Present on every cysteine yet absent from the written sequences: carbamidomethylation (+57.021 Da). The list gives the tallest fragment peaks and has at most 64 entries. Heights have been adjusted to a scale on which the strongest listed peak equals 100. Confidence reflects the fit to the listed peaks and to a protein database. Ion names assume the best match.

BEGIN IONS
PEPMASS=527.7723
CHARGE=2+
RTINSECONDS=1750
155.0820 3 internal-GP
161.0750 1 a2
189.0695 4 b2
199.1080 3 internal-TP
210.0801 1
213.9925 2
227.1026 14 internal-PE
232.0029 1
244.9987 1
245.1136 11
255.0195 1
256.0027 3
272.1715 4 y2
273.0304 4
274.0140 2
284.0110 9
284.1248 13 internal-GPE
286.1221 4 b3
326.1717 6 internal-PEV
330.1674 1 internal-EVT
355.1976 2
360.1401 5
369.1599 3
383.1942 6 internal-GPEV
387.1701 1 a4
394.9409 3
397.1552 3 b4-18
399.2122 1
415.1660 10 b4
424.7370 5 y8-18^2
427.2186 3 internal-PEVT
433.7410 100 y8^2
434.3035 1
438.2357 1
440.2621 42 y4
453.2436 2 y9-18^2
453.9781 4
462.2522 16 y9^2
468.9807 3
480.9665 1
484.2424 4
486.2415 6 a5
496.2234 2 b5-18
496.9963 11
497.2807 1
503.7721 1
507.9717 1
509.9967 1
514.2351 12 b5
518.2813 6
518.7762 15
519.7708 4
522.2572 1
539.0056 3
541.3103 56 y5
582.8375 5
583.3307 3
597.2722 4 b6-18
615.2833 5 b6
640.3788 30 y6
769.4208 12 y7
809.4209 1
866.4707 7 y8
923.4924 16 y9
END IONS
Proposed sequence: MGPEVTPAPR (0.99)
Molecular formula: C45H75N13O14S
Error: +2.2 ppm
Matched intensity: 77%
Backbone bonds with an ion: 7 of 9
Protein: DNA-binding protein RFX5 (RFX5, P48382)
Taxon: Homo sapiens
Precursor neutral mass: 1053.530 Da

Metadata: The sample is from Homo sapiens. The data were collected using HCD fragmentation.